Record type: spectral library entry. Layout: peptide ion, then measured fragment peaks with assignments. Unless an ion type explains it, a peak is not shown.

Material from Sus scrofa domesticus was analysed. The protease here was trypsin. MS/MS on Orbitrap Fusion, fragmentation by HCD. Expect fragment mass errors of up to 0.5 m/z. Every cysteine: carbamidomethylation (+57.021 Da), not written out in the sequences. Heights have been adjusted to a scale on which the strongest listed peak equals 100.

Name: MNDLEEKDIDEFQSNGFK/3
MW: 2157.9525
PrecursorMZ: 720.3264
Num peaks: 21
120.18 52 immonium F
246.19 29 b2
343.30 33 b3-H2O
351.28 50 y3
361.24 100 b3
447.40 26 y4-H2O
457.27 31 b4-NH3
465.39 35 y4
474.38 58 b4
475.39 25 b4 isotope
552.40 89 y5
553.46 39 y5 isotope
680.50 57 y6
681.50 28 y6 isotope
827.62 72 y7
828.65 42 y7 isotope
956.76 40 y8
957.82 53 y16 2+
1014.91 26 y17 2+
1071.71 48 y9
1184.74 24 y10
Assignment confidence: 0.99

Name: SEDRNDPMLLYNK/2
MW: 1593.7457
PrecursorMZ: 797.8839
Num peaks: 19
129.10 55 y1-H2O
136.03 49 immonium Y
244.18 23 y2-NH3
261.18 58 y2
424.36 43 y3
530.03 20 b9 2+
537.46 19 y4
717.47 100 b6
718.45 31 b6 isotope
878.73 26 y7
879.74 16 y7 isotope
945.64 41 b8
946.56 16 b8 isotope
1058.65 55 b9
1059.66 31 b9 isotope
1143.80 27 a10
1171.81 47 b10
1172.77 30 b10 isotope
1334.89 13 b11
Assignment confidence: 0.99

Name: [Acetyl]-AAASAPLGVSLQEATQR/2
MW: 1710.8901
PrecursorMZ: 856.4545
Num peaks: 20
175.16 11 y1
185.13 59 b2
256.19 55 b3
325.22 100 b4-H2O
343.31 16 b4
404.30 12 y3
414.33 10 b5
475.38 12 y4
604.71 10 y5
650.25 24 y12 2+
732.67 20 y6
845.76 10 y7
932.85 44 y8
933.77 22 y8 isotope
1031.84 10 y9
1088.84 31 y10
1089.82 24 y10 isotope
1202.03 10 y11
1299.07 85 y12
1300.08 86 y12 isotope
Assignment confidence: 0.99

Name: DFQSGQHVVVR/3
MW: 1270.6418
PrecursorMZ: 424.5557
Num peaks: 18
120.18 19 immonium F
158.05 9 y1-NH3
175.11 71 y1
235.08 100 a2
245.03 9 b2-H2O
274.17 16 y2
305.32 29 y5 2+
323.21 6 b6-H2O 2+
355.26 6 y3-H2O
373.25 41 y3
374.36 7 y3 isotope
441.48 9 y8 2+ or b8-H2O 2+
472.39 45 y4
473.43 12 y4 isotope
609.41 33 y5
610.41 13 y5 isotope
794.50 9 y7
881.55 6 y8
Assignment confidence: 0.99